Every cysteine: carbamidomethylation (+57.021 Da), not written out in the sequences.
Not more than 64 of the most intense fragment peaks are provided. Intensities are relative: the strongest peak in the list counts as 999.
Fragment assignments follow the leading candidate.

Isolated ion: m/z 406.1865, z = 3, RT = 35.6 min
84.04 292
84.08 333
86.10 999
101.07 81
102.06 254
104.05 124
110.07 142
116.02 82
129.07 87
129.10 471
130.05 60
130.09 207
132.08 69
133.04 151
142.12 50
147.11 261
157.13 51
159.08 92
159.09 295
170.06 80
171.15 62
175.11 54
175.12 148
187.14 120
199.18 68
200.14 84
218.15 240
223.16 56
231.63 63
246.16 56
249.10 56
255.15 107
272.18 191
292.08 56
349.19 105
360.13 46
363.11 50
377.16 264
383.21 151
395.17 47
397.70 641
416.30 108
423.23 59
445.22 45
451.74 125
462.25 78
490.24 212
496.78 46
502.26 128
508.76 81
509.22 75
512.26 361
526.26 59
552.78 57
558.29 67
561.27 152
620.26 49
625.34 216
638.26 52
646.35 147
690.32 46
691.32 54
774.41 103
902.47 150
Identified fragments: y1 147.11 | y2 218.15 | y4 509.22 | y5 638.26 | b3 395.17 | y1-H2O 129.10 | y1-NH3 130.09 | y2-H2O 200.14 | y5-H2O 620.26 | b3-H2O 377.16 | b4-H2O 490.24 | b5-H2O 561.27 | b6-H2O 690.32 | a1 102.06 | internal-CMA 363.11 | Imm-E-H2O 84.04 | Imm-K-NH3 84.08 | Imm-L/I 86.10 | Imm-Q 101.07 | Imm-M 104.05 | Imm-H 110.07 | Imm-C(cam) 133.04
Possible peptides: {"EQHIAECMAK": "99%"}
Mods: only the fixed ones
Calculated mass: 1215.5376 Da
Taxon: Homo sapiens
Observed mass: 1215.538 Da
Probable second peptide in the scan: ITTGAQDDLRK, 3+, precursor 406.55. Ions: y3 416.30 | y5 646.35 | y6 774.41 | y8 902.47

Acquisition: Organisms in this study: Homo sapiens and Mus musculus. The sample was digested using trypsin. Acquired on Q Exactive.